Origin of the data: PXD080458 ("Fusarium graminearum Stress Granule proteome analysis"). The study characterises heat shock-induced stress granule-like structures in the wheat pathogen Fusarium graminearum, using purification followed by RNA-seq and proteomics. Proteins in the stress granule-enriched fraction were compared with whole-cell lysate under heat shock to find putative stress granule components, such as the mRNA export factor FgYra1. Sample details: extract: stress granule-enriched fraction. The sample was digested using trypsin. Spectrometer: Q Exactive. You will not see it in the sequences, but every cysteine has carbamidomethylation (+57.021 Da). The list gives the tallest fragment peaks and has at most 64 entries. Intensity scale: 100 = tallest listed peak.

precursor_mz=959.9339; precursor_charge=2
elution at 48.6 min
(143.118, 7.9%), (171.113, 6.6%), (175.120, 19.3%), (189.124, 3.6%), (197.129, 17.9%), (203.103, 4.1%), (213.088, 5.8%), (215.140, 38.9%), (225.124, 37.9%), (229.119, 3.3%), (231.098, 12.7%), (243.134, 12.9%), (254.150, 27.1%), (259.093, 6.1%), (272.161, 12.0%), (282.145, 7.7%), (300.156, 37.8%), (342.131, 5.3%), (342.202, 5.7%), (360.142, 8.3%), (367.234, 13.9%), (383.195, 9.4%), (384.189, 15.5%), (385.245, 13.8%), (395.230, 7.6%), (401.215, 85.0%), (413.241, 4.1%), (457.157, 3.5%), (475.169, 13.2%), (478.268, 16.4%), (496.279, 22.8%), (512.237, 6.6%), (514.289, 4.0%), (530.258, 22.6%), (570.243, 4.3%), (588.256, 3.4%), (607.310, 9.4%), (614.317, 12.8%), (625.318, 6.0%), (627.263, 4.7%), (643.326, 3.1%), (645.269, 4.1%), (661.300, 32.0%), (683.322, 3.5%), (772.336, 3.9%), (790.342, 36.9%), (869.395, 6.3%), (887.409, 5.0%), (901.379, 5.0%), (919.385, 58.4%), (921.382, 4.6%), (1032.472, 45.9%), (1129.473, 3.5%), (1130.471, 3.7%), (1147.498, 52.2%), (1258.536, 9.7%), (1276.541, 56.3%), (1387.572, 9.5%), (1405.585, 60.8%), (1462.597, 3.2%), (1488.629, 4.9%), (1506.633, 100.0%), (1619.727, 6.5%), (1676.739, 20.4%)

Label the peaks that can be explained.
* 175.120 = y1 +R
* 401.215 = y3 +PE
* 530.258 = y4 +E
* 661.300 = y5 +M
* 790.342 = y6 +E
* 919.385 = y7 +E
* 1032.472 = y8 +I
* 1147.498 = y9 +D
* 1276.541 = y10 +E
* 1405.585 = y11 +E
* 1506.633 = y12 +T
* 1619.727 = y13 +L
* 1676.739 = y14 +G
* 243.134 = b2 +EL
* 300.156 = b3 +G
* 413.241 = b4 +L
* 514.289 = b5 +T
* 643.326 = b6 +E
* 887.409 = b8 +ED
* 384.189 = y3-NH3
* 772.336 = y6-H2O
* 901.379 = y7-H2O
* 1130.471 = y9-NH3
* 1258.536 = y10-H2O
* 1387.572 = y11-H2O
* 1488.629 = y12-H2O
* 225.124 = b2-H2O
* 282.145 = b3-H2O
* 395.230 = b4-H2O
* 496.279 = b5-H2O
* 625.318 = b6-H2O
* 869.395 = b8-H2O
* 215.140 = a2
* 272.161 = a3
* 385.245 = a4
* 143.118 = internal-LG-CO
* 171.113 = internal-LG
* 203.103 = internal-TE-CO
* 213.088 = internal-TE-H2O
* 229.119 = internal-DI
* 231.098 = internal-TE
* 259.093 = internal-EE
* 342.131 = internal-TEE-H2O
* 360.142 = internal-TEE
* 475.169 = internal-TEED

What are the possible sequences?
  ELGLTEEDIEEMEPER [99%]

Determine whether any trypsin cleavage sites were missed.
Zero missed sites.

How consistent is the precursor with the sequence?
By calculation the m/z is 959.9330, which means an error of +1.0 ppm.

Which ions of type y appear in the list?
y1, y3, y4, y5, y6, y7, y8, y9, y10, y11, y12, y13 and y14.

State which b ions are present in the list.
b2, b3, b4, b5, b6 and b8.